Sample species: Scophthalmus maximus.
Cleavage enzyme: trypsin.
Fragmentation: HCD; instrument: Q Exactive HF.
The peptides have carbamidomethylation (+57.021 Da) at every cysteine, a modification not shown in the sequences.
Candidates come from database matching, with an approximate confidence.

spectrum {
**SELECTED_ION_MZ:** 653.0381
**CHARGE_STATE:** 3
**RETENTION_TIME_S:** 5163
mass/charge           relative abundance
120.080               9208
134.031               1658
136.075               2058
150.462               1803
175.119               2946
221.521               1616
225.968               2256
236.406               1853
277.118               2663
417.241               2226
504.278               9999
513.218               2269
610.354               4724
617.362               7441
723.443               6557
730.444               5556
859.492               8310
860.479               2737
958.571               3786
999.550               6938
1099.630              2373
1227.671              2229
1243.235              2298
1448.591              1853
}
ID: IPGGATLIFEVELLSIER [0.99]
Calculated monoisotopic mass: 1956.0932 Da
Precursor mass error: -0.4 ppm
Matched intensity: 76%
Cleavages seen: 9 of 17
Residues whose order the peaks leave open: I1-L7, F9-E10, I16-E17
Matched peaks: Imm-F (120.080), y1 (175.119), int FE (277.118), y3 (417.241), y4 (504.278), b7 (610.354), y5 (617.362), b8 (723.443), y6 (730.444), y7 (859.492), y8 (958.571), b10 (999.550), b12 (1227.671)